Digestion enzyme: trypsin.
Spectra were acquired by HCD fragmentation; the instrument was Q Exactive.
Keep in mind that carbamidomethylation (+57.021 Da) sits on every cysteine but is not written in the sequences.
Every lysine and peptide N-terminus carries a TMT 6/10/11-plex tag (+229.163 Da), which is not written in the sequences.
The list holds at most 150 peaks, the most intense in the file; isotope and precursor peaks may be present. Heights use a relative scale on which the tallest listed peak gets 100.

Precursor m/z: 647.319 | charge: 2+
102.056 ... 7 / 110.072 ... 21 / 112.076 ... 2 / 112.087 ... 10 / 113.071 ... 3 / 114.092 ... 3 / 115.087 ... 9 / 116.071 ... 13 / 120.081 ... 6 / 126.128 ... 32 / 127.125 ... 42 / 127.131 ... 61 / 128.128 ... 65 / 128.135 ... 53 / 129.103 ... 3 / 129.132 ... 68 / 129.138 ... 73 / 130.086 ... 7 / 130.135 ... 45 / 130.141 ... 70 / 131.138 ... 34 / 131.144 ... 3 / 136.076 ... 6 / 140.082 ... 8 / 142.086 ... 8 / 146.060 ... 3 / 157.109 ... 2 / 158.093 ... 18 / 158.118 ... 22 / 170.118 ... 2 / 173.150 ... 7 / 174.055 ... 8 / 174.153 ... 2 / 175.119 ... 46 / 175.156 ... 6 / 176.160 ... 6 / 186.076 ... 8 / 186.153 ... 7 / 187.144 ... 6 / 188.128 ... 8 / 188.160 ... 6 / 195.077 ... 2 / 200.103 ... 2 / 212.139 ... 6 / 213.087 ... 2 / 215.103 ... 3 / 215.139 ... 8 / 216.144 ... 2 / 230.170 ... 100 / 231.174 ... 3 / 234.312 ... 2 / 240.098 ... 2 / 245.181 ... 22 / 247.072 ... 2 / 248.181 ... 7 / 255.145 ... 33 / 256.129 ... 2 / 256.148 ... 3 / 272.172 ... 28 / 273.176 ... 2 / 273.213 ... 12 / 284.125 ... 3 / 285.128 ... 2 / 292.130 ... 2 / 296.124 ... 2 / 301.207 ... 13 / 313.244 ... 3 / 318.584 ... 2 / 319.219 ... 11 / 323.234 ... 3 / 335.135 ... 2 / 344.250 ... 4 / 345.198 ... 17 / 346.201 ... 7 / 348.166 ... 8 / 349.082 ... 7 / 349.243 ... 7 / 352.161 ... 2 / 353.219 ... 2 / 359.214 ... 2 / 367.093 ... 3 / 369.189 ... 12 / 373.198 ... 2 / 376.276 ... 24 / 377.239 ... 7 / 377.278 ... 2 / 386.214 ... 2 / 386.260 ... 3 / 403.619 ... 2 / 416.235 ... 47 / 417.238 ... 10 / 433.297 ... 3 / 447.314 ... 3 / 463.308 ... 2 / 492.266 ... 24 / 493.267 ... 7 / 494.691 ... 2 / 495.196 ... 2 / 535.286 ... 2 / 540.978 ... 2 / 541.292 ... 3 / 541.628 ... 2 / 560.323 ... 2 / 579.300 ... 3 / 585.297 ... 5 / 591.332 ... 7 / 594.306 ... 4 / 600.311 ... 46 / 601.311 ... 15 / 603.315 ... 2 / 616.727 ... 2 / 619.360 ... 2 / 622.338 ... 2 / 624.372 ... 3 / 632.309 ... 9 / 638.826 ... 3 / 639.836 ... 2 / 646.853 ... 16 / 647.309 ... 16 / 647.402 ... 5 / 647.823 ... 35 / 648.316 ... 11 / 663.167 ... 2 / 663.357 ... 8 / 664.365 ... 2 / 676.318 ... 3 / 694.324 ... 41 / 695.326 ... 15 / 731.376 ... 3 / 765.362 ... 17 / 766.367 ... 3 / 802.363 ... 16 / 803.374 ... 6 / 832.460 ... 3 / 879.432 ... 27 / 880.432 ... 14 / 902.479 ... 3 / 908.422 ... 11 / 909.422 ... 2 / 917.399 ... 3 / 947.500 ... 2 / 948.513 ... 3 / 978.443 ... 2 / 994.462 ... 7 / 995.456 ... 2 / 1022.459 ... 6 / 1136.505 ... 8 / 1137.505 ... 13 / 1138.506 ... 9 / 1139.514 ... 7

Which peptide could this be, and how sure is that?
FDSDAE[Methyl]NPR
Estimated confidence: fairly high

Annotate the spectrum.
175.12 y1+; 272.17 y2+; 386.21 y3+; 600.31 y5+; 802.36 y7+; 917.40 y8+; 377.24 b1+; 492.27 b2+; 579.30 b3+; 694.32 b4+; 765.36 b5+; 908.42 b6+; 1022.46 b7+; 157.11 y1-H2O+; 158.09 y1-NH3+; 255.15 y2-NH3+; 369.19 y3-NH3+; 676.32 b4-H2O+; 349.24 a1+; 880.43 a6+; 994.46 a7+; 112.09 imm. R-NH3; 120.08 imm. F; 230.17 intact tag; 126.13 reporter; 127.13 reporter; 127.13 reporter; 128.13 reporter; 128.14 reporter; 129.13 reporter; 129.14 reporter; 130.14 reporter; 130.14 reporter; 131.14 reporter; 131.14 reporter; 231.17 intact tag M+1; 256.15 y2-NH3+ M+1; 273.18 y2+ M+1; 493.27 b2+ M+1; 601.31 y5+ M+1; 695.33 b4+ M+1; 766.37 b5+ M+1; 803.37 y7+ M+1; 909.42 b6+ M+1

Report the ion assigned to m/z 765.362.
The ion b5+ gives the peak at m/z 765.362; it corresponds to the first 5 residues (FDSDA), charge 1+.

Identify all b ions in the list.
b1, b2, b3, b4, b5, b6 and b7.